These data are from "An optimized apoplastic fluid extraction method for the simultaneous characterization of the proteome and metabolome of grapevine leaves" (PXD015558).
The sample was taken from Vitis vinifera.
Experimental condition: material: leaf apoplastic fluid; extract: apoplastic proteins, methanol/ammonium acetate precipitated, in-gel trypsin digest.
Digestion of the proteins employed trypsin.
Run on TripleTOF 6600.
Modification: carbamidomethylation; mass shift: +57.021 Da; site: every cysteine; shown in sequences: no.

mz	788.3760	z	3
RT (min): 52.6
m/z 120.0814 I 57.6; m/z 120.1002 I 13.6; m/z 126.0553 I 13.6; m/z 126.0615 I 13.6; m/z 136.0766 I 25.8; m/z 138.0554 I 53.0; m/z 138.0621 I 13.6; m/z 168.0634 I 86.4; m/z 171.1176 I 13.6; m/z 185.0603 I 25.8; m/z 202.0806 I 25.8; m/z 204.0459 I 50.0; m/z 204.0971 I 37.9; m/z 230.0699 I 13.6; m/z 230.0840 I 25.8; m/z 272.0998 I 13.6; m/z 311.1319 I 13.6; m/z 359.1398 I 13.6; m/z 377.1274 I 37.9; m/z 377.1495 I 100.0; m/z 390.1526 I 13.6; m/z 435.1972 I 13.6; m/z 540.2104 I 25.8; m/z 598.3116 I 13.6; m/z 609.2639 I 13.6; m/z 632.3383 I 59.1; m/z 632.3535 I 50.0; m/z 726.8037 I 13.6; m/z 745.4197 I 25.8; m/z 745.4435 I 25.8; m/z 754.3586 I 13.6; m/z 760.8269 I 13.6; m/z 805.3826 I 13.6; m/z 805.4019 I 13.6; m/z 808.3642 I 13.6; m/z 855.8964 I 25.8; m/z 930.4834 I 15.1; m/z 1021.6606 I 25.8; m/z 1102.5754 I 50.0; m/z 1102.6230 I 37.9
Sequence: NDFYITGESYAGHYIPAFAAR [high, 90%]
Modified residues: none
Elemental formula: C110H151N27O32
Precursor error: +1.8 ppm
Cleavages seen: 8 of 20
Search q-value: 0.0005
Precursor neutral mass: 2362.106 Da
Order not shown by the fragments: N1-D2, G7-A11, G12-Y14, P16-R21
Annotated peaks:
F immonium 120.08
Y immonium 136.08
a2 202.08
b2 230.08
b3-H2O 359.14
b3 377.15
b4 540.21
y6 632.35
y7 745.44
b6 754.36
y15++ 805.38
y16++ 855.90
y10 1102.58